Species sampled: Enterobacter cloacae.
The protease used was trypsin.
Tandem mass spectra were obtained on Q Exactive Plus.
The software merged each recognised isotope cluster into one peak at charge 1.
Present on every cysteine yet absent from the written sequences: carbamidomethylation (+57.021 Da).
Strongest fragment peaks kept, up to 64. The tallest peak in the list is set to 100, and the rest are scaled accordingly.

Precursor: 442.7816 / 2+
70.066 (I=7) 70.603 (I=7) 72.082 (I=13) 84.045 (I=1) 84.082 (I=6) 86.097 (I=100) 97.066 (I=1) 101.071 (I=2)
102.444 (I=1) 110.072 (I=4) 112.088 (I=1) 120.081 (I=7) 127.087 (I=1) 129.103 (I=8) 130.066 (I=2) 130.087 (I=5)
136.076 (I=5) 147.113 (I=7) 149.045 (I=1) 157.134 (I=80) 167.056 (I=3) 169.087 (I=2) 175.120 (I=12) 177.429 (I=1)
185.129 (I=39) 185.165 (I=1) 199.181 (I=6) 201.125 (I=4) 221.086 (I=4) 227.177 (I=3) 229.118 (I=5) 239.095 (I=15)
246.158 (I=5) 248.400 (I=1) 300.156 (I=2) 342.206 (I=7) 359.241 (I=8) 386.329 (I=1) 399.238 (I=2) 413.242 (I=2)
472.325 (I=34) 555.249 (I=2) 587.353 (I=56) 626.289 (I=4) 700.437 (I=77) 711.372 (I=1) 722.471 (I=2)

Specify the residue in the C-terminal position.
Arginine (R)

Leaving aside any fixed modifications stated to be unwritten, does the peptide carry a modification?
Negative.

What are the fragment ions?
{"y1 +R": 175.120, "y2 +A": 246.158, "y3 +L": 359.241, "y4 +L": 472.325, "y5 +D": 587.353, "y6 +L": 700.437, "b2 +AL": 185.129, "b4 +LD": 413.242, "y6-NH3 2+": 342.206, "a2": 157.134, "internal-LL-CO": 199.181, "internal-LD-CO": 201.125, "internal-LL": 227.177, "internal-LD": 229.118, "immonium L/I": 86.097, "immonium R-NH3": 112.088}

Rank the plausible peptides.
ALLDLLAR
Conf.: 0.99

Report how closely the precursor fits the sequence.
m/z calculated: 442.7818. Resulting error: -0.5 ppm.

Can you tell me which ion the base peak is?
The peak at m/z 86.097 is the ion immonium L/I, which here means the immonium ion of leucine or isoleucine.

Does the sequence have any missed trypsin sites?
No missed cleavages.

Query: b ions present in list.
b2 and b4.